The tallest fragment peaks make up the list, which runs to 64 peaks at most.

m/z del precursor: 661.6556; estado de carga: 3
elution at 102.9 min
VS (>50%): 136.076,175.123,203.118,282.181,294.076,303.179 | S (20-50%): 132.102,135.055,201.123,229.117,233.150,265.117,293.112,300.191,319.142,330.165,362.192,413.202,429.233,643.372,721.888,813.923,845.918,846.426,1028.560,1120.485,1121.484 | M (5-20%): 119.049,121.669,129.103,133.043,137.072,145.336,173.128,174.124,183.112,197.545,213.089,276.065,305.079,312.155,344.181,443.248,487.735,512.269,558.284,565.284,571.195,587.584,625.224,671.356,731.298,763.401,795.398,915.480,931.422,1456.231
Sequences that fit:
1) YETM(+15.99)TVLRPDITEDQR [0.90]
Precursor error: +1.7 ppm | Intensity explained: 33% | Backbone bonds with an ion: 6 of 15 | Protein's organism: Physcomitrium patens | Neutral mass: 1981.945 Da
Peak assignments:
136.076  Y immonium
265.117  a2
293.112  b2
303.179  y2
312.155  int DIT-H2O
330.165  int DIT
344.181  int ITE
565.284  y9 2+
671.356  y11 2+
721.888  y12 2+
763.401  y13-CH4SO 2+
795.398  y13 2+
813.923  y14-CH4SO 2+
845.918  y14 2+
846.426  y14 2+ iso1

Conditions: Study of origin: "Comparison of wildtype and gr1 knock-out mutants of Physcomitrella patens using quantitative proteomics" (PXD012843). Source species: Physcomitrium patens. Conditions of this sample: material: protonema; treatment: low light; mixed genotypes: wild type background (plastid roGFP2 sensor line) and gr1 knockout. The digesting enzyme was trypsin. The fragmentation method was HCD, and the measurements were made on Q Exactive.